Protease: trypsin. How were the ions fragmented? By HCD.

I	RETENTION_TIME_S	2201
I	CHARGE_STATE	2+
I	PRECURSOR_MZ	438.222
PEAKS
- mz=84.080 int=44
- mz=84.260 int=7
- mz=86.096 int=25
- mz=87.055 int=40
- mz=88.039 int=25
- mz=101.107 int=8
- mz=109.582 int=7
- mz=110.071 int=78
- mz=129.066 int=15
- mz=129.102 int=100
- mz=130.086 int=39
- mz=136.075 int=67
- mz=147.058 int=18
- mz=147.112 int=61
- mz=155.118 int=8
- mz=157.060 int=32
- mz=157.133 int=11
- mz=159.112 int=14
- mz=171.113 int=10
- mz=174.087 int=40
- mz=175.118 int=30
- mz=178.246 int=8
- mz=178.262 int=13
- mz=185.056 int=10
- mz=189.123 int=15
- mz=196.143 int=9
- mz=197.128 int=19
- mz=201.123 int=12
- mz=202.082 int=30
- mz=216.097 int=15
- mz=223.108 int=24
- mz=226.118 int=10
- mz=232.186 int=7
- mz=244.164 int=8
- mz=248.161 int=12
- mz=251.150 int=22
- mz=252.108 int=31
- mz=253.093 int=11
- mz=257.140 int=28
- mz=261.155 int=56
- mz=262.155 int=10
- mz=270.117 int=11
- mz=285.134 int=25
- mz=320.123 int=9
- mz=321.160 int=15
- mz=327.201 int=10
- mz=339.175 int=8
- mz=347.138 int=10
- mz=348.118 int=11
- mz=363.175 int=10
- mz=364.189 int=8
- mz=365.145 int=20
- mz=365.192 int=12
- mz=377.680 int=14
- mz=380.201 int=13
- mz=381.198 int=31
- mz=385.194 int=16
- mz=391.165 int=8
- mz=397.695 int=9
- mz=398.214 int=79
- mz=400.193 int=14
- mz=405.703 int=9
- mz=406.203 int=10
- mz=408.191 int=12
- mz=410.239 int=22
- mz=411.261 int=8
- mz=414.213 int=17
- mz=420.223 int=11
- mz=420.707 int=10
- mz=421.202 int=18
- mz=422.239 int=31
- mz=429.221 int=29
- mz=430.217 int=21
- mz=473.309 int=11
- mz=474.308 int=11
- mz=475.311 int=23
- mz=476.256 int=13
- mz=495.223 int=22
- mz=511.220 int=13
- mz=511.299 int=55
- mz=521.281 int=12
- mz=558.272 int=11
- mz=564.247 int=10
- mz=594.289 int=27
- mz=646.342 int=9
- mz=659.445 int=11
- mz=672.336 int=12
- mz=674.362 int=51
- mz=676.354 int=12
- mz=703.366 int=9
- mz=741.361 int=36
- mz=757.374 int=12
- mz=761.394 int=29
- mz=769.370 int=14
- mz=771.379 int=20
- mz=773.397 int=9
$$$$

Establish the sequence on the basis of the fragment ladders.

In neutral form, the 2+ precursor at m/z 438.222 has a mass of 874.429 Da.

Reading the y ions from the C-terminus, with water plus a proton (19.018) as the start:
y1 147.112: +128.094 = K
y2 261.155: +114.043 = N
y3 398.214: +137.059 = H
y4 511.299: +113.085 = L/I
y5 674.362: +163.063 = Y
y6 761.394: +87.032 = S
How far from the last y ion to MH+? 114.04 = N

b series | from N-terminus | start H+ (1.007):
b2 202.082: +201.075 = a gap, perhaps N + S
b3 365.145: +163.063 = Y

For the matched peptide, NSYIHNK, the calculated mass is 874.430 Da. The steps do not tell L from I, so the letters chosen there are not shown by the ladders.

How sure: 0.99
Fragment annotation: 84.080 immonium K-NH3, 86.096 immonium L/I, 87.055 a1, 101.107 immonium K, 110.071 immonium H, 129.102 y1-H2O, 130.086 y1-NH3, 136.075 immonium Y, 147.112 y1, 174.087 a2, 185.056 b2-NH3, 202.082 b2, 261.155 y2, 347.138 b3-H2O, 348.118 b3-NH3, 364.189 int(SYI), 365.145 b3, 365.192 int(IHN), 380.201 y3-H2O, 381.198 y6(2+), 398.214 y3, 414.213 int(YIH), 511.299 y4, 674.362 y5, 761.394 y6